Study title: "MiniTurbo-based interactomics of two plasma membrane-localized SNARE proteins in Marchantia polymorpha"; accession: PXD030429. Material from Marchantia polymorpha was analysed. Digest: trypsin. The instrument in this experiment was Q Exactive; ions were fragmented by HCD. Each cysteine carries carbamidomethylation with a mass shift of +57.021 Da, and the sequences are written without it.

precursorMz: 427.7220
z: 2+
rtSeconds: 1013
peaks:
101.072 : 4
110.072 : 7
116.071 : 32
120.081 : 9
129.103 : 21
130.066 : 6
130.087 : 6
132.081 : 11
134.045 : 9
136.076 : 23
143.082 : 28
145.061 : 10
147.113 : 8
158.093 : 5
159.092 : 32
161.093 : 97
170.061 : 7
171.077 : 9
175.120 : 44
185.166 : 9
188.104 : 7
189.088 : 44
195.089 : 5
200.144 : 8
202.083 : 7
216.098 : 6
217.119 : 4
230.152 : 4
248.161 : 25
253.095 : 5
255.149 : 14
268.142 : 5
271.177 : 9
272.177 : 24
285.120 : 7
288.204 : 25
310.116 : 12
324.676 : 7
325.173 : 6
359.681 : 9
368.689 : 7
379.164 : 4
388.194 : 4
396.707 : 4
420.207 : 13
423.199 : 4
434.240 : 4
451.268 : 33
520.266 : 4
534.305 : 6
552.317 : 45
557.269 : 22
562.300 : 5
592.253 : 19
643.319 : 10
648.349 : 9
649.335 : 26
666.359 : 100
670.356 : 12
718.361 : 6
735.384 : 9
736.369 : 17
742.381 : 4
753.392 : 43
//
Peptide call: TSNTYIR
Assignment confidence: very high
Modified residues: none; Formula: C36H59N11O13; Monoisotopic mass: 853.4294 Da; Bonds covered: 6 of 6; Measured neutral mass: 853.429 Da; Residues the ladder does not order: none
What each peak is: y1 +R 175.120; y2 +I 288.204; y3 +Y 451.268; y4 +T 552.317; y5 +N 666.359; y6 +S 753.392; b2 +TS 189.088; y1-NH3 158.093; y2-NH3 271.177; y3-NH3 434.240; y4-H2O 534.305; y5-H2O 648.349; y5-NH3 649.335; y5-H2O++ 324.676; y5-NH3++ 325.173; y6-H2O 735.384; y6-NH3 736.369; y6-NH3++ 368.689; b2-H2O 171.077; b3-H2O 285.120; a2 161.093; NT-CO internal 188.104; SN internal 202.083; NT internal 216.098; NTY internal 379.164; immonium Y 136.076